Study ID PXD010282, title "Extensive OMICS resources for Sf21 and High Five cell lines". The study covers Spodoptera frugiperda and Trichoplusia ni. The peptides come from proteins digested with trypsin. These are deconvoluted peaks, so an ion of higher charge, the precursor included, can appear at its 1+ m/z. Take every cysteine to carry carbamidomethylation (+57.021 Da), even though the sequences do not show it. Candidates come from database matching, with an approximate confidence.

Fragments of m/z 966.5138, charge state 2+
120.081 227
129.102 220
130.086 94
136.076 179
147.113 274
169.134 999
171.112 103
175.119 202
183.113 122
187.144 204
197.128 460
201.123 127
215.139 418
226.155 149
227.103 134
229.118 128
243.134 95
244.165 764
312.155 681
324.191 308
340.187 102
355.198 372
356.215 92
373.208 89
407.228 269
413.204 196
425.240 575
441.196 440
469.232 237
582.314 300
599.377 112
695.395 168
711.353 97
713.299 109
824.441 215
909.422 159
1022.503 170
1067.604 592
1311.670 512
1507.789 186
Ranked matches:
1. [Gln->pyro-Glu]-QVLTPVDEPELELIEPK (very high, 99%)
PTMs: cyclisation to pyroglutamate on the N-terminus; Chemical formula: C88H142N18O30; Calculated monoisotopic mass: 1931.0139 Da; Mass error: -0.5 ppm; Matched intensity: 62%; Backbone bonds with an ion: 8 of 16; Measured neutral mass: 1931.013 Da; Stretches of unproven order: Q1-L3, P5-V6, D7-E8, P9-E12
Fragment ions:
y1	147.11
y2	244.17
y3	373.21
y5	599.38
y9	1067.60
y11	1311.67
y13	1507.79
b3	324.19
b4	425.24
y1-H2O	129.10
y1-NH3	130.09
y2-H2O	226.16
y3-H2O	355.20
b4-H2O	407.23
a2	183.11
int(PVD)	312.16
int(PEL)	340.19
int(TPVD)	413.20
int(PVDE)	441.20
int(EPEL)	469.23
int(PELEL)	582.31
int(PELELI)	695.40